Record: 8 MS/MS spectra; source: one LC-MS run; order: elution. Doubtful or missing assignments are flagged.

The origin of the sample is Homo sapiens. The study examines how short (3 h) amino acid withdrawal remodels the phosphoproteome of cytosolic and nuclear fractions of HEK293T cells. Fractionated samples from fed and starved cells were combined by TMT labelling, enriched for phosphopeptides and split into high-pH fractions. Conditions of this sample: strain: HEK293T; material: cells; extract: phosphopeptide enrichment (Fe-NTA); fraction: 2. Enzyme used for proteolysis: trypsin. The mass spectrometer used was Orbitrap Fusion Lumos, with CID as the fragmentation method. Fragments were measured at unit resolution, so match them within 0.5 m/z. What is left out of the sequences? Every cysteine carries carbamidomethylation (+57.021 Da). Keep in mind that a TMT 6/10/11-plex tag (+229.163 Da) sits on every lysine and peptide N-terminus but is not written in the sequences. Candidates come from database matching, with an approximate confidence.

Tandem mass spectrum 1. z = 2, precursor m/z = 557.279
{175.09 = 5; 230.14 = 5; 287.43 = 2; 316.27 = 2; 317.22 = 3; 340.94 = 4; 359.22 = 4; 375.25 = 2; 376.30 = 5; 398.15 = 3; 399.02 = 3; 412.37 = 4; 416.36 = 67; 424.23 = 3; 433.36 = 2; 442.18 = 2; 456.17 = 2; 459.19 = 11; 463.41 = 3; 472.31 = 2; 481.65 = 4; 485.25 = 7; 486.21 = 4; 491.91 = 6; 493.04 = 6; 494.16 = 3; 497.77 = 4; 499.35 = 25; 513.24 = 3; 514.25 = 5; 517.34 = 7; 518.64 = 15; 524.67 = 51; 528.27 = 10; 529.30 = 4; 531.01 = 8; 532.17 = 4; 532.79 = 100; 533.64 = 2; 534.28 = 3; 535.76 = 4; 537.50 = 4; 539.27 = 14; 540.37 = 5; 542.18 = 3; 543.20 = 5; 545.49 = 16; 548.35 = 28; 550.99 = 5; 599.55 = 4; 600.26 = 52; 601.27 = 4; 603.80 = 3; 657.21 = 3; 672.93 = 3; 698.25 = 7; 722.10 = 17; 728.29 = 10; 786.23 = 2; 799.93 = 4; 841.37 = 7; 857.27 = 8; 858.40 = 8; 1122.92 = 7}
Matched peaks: -
Suggested sequence: not identified

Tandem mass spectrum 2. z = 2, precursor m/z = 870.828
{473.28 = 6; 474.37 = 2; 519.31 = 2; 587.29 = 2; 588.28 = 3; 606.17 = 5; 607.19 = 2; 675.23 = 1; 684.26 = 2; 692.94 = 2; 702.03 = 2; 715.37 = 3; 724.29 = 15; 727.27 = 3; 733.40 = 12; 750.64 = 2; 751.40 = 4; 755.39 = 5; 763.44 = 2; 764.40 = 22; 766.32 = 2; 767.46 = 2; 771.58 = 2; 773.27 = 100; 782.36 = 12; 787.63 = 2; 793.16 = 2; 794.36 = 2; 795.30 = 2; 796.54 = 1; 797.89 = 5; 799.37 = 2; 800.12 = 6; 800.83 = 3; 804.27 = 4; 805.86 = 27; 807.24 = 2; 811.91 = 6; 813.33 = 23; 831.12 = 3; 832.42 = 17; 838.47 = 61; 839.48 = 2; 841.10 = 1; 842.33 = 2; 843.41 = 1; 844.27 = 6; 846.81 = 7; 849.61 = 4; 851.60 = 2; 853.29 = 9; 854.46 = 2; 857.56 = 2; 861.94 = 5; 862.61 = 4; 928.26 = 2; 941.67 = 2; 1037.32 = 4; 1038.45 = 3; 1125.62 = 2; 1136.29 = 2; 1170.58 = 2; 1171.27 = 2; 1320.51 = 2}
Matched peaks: -
Suggested sequence: none found

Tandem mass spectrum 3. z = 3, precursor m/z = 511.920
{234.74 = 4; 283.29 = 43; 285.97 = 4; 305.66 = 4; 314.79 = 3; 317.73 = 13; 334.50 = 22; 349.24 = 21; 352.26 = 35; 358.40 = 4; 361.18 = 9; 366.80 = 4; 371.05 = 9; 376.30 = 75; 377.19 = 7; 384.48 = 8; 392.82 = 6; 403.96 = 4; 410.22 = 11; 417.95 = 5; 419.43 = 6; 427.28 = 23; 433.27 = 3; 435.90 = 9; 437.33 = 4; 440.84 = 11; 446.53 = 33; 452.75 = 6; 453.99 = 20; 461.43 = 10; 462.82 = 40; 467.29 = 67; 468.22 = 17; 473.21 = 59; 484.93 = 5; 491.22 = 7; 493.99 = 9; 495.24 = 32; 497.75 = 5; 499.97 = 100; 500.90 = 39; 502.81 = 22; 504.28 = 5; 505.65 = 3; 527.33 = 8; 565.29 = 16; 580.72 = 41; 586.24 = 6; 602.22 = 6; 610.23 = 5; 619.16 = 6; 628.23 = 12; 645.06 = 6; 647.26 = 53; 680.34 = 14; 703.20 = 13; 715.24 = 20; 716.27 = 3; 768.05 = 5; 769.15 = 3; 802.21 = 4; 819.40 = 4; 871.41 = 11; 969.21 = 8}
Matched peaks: -
Suggested sequence: unidentified

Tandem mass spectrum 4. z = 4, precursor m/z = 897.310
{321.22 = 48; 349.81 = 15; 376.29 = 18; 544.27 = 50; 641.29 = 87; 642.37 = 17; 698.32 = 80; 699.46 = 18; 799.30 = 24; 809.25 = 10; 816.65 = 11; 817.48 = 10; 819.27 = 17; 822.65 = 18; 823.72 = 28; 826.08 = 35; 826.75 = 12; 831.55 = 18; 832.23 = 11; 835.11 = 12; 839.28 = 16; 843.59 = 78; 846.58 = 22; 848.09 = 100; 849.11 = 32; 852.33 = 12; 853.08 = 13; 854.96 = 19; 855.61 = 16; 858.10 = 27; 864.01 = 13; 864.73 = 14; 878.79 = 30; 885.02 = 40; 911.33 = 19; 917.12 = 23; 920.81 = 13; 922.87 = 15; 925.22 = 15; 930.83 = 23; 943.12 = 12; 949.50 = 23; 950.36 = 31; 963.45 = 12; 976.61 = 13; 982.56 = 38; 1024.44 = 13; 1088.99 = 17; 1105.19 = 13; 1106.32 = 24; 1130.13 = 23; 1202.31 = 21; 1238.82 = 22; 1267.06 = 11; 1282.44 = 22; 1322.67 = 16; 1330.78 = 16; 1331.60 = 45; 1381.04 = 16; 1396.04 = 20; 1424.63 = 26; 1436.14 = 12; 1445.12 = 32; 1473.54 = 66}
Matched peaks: -
Suggested sequence: unidentified

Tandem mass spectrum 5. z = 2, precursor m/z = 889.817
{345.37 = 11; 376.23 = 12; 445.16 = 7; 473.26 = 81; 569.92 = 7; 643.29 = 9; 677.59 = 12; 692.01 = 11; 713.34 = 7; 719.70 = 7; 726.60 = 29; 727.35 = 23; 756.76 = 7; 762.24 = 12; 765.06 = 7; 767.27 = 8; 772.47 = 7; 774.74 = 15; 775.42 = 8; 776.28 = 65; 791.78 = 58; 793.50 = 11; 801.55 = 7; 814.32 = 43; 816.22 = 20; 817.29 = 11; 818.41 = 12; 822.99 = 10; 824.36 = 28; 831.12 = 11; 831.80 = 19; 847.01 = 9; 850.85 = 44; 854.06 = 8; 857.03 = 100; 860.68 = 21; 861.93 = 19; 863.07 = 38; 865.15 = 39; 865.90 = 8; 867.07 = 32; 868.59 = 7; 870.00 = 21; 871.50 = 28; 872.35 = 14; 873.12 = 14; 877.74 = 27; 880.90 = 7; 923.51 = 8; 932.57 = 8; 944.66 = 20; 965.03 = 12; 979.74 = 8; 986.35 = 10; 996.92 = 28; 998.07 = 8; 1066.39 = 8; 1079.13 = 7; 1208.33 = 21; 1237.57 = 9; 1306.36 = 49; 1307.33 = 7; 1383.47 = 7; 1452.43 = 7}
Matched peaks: -
Suggested sequence: unidentified

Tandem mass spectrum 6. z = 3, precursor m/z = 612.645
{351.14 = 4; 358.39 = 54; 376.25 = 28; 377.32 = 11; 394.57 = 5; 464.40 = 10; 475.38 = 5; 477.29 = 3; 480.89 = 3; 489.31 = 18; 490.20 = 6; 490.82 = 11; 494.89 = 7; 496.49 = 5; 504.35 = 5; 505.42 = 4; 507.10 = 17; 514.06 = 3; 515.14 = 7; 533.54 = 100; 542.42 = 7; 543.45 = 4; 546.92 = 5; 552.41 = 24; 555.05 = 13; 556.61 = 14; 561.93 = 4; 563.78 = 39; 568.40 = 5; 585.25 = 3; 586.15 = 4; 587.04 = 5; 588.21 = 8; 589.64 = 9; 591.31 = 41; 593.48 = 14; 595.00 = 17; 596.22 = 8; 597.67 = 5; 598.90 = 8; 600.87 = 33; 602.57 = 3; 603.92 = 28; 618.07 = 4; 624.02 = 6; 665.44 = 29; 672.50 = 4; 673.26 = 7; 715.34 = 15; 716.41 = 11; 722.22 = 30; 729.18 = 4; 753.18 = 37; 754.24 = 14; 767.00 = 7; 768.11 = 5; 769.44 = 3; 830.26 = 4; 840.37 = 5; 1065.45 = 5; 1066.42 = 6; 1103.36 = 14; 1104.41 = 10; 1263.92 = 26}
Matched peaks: 358.39 -> b1 or y1-H2O; 376.25 -> y1; 464.40 -> b5 2+; 475.38 -> y2; 489.31 -> b2; 490.20 -> b2 iso1; 533.54 -> y6 2+; 542.42 -> b6 2+; 624.02 -> b7 2+; 665.44 -> y8-H2O 2+; 673.26 -> b4-H3PO4; 722.22 -> b9-H2O 2+ or b9-NH3 2+; 753.18 -> y4 or b4-H2O
Suggested sequence: QMDS(+79.97)RRYDVK
How sure: tentative, 60%

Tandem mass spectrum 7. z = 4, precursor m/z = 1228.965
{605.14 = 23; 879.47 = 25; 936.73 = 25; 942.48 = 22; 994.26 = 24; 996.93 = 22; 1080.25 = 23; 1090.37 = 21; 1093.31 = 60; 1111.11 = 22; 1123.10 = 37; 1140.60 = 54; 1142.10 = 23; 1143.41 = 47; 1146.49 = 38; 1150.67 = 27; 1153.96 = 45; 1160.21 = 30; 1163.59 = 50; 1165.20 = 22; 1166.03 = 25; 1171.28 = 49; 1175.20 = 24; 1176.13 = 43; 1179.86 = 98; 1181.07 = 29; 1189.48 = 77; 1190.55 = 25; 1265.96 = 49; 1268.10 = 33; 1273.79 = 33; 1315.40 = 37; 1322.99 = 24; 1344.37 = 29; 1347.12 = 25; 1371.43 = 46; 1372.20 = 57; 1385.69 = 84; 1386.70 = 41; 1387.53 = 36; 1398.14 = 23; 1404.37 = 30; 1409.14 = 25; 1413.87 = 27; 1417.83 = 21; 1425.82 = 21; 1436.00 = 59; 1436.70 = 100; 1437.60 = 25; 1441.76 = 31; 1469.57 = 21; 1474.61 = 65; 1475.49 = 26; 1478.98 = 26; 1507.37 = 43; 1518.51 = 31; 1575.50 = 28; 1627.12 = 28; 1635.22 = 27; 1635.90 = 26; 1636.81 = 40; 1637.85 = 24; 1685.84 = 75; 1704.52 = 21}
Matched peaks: -
Suggested sequence: unidentified

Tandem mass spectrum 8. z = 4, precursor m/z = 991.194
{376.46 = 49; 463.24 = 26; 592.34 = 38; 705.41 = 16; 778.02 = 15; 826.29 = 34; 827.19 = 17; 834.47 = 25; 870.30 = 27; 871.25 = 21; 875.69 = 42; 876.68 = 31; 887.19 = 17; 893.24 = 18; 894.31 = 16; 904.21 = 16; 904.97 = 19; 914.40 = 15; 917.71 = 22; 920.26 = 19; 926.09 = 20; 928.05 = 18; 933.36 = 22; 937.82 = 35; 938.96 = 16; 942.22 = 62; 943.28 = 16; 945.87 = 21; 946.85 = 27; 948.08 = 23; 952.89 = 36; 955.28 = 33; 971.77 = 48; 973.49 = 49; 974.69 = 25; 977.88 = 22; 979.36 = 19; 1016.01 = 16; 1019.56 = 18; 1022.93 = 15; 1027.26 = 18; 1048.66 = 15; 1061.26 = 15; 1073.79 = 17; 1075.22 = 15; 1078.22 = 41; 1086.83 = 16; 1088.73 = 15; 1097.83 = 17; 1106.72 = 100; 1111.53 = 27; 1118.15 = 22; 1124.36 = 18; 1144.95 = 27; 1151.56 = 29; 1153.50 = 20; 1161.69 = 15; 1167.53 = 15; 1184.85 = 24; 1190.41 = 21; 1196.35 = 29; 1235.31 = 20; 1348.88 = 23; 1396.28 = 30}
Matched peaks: 376.46 -> y1; 463.24 -> y2; 592.34 -> y3; 705.41 -> y4; 834.47 -> y5; 945.87 -> b15-H2O 2+; 955.28 -> b15 2+; 1078.22 -> y17 2+ or b17 2+; 1106.72 -> y18 2+; 1151.56 -> b8-H3PO4; 1153.50 -> y8; 1184.85 -> y20 2+; 1348.88 -> b22 2+ or y23-NH3 2+; 1396.28 -> b23-H2O 2+
Suggested sequence: VNES(+79.97)TES(+79.97)LTDEGVGTDMNEGQLLGDFEIESK
How sure: doubtful, 35%
Runners-up: VNEST(+79.97)ES(+79.97)LTDEGVGTDMNEGQLLGDFEIESK [doubtful, 15%]; VNES(+79.97)TESLT(+79.97)DEGVGTDMNEGQLLGDFEIESK [doubtful, 10%]; VNES(+79.97)T(+79.97)ESLTDEGVGTDMNEGQLLGDFEIESK [doubtful, 10%]
The doubt is over which residue is modified.